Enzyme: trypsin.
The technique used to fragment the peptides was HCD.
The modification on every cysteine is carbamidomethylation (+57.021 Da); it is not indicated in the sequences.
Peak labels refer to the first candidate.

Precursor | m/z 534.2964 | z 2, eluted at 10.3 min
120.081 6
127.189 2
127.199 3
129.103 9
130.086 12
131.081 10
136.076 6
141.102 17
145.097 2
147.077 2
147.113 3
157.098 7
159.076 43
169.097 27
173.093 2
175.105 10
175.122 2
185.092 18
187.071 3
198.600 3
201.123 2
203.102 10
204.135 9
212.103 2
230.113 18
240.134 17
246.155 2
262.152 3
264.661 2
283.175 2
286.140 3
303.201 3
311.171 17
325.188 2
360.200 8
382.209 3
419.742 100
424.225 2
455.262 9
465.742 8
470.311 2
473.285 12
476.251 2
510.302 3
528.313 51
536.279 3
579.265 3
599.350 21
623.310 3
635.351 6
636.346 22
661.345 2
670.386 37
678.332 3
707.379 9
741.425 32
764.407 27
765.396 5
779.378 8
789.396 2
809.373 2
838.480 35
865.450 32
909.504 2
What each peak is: 147.113 = y1 +K, 204.135 = y2 +G, 303.201 = y3 +V, 528.313 = y6 +PGA, 264.661 = y6^2+, 599.350 = y7 +A, 670.386 = y8 +A, 741.425 = y9 +A, 838.480 = y10 +P, 419.742 = y10^2+, 909.504 = y11 +A, 455.262 = y11^2+, 159.076 = b2 +SA, 230.113 = b3 +A, 765.396 = b10, 129.103 = y1-H2O, 130.086 = y1-NH3, 212.103 = b3-H2O, 131.081 = a2, 141.102 = internal-AP-CO, 157.098 = internal-VG, 169.097 = internal-AP, 240.134 = internal-AAP, 311.171 = internal-AAPA, 325.188 = internal-PGAV, 382.209 = internal-PGAVG
First choice: SAAPAAAPGAVGK
Confidence in the match: firm, 99%
Alternative assignments: none
Modifications: none | Matched intensity: 67% | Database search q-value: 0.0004 | From protein: ATP synthase subunit beta (ATP5B, A0A2B4SJB0) | Protein positions: 64-76 | Species: Stylophora pistillata | Observed mass: 1066.578 Da | Order not fixed by the main ion series: S1-A2, P8-A10